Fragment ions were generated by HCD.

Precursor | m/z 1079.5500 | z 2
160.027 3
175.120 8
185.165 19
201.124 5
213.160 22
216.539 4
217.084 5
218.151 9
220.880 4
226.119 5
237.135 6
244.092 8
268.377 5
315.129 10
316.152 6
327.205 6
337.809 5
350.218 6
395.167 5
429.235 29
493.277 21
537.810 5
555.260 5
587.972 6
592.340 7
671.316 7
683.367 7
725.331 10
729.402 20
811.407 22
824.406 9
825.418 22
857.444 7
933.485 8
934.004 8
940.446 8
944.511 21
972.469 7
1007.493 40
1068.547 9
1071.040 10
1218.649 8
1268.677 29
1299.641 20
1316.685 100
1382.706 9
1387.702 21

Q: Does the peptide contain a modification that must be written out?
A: No, nothing to report.

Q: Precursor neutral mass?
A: It is 2157.085 Da, since (m/z − 1.00728) × 2 gives that value.

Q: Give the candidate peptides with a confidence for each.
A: IVTDVNEAPQFSQHVFQAK
Conf.: secure

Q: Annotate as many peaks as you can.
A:
ion	m/z
a2	185.165
y2-NH3	201.124
b2	213.160
int TD	217.084
y2	218.151
int PQ	226.119
int HV	237.135
int NE	244.092
int NEA	315.129
int VTD	316.152
b4	429.235
y4	493.277
y5	592.340
y6	729.402
b8-H2O	824.406
y8	944.511
precursor-NH3++	1071.040
y11-NH3	1299.641
y11	1316.685
y12	1387.702

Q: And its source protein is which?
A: Cadherin-17 (CDH17, Q12864), residues 556 to 574.

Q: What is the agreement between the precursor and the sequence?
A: The mass error is 0.0 ppm, as the calculated m/z is 1079.5500.